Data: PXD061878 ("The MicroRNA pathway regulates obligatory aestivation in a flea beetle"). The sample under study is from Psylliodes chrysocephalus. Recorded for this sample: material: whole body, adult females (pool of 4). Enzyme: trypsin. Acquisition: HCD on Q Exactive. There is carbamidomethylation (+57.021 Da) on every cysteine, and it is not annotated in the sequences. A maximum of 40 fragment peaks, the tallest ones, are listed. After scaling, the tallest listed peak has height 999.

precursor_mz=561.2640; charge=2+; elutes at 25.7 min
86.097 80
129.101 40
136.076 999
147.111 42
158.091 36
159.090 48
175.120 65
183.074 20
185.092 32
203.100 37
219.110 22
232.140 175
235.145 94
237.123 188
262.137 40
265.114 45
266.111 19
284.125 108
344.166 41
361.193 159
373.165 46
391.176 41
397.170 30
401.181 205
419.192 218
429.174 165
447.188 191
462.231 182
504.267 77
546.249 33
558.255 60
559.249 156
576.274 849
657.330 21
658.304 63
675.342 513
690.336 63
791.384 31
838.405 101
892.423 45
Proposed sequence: [Gln->pyro-Glu]-QATYVNTEGR
How sure: very strong
Not ruled out: -
Mods: cyclisation to pyroglutamate on the N-terminus; Error: -1.3 ppm; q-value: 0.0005; Neutral mass: 1120.513 Da
Assigned peaks:
  136.076 imm. Y
  576.274 y5
  675.342 y6
  419.192 a4
  447.188 b4
  462.231 y4
  232.140 y2
  429.174 b4-H2O
  559.249 y5-NH3
  284.125 b3
  838.405 y7
  175.120 y1
  158.091 y1-NH3
  657.330 y6-H2O
  183.074 b2
  266.111 b3-H2O